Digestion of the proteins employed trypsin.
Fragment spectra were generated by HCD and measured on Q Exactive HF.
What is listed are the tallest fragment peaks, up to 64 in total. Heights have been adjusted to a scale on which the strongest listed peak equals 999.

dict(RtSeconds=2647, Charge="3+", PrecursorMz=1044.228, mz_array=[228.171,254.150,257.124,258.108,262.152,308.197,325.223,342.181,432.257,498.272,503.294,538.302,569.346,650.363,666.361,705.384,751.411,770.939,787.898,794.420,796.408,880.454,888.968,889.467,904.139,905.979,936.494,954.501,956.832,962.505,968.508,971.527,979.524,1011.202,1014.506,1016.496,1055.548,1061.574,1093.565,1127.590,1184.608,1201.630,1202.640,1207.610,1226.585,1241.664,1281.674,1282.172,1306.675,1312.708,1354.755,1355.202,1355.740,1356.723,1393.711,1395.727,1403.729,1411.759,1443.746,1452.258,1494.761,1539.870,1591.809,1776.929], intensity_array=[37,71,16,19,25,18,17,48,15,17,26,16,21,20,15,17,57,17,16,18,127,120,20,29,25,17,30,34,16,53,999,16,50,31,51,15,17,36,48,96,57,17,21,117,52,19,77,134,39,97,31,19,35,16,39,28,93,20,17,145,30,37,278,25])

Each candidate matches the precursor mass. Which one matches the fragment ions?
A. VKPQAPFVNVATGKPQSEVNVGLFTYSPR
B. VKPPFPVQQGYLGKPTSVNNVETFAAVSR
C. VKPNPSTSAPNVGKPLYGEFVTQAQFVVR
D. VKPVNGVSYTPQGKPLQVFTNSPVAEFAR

Candidate B.

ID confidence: 0.99
Interpreted peaks: 228.171 b2; 257.124 QQ internal; 262.152 y2; 308.197 b3-NH3; 325.223 b3; 342.181 PPF internal; 432.257 y4; 503.294 y5; 538.302 PPFPV internal; 569.346 b5; 650.363 y6; 666.361 PPFPVQ internal; 751.411 y7; 787.898 y15-NH3++; 796.408 y15++; 880.454 y8; 888.968 y17++; 889.467 y17++ isotope; 968.508 y27+++; 979.524 y9; 1011.202 y28+++; 1055.548 y20++; 1061.574 b10-NH3; 1093.565 y10; 1207.610 y11; 1241.664 b11; 1281.674 y24++; 1282.172 y24++ isotope; 1306.675 y12; 1354.755 b12; 1355.202 y25++; 1393.711 y13; 1403.729 y26++; 1443.746 y27-NH3++; 1452.258 y27++; 1494.761 y14; 1539.870 b14; 1591.809 y15; 1776.929 y17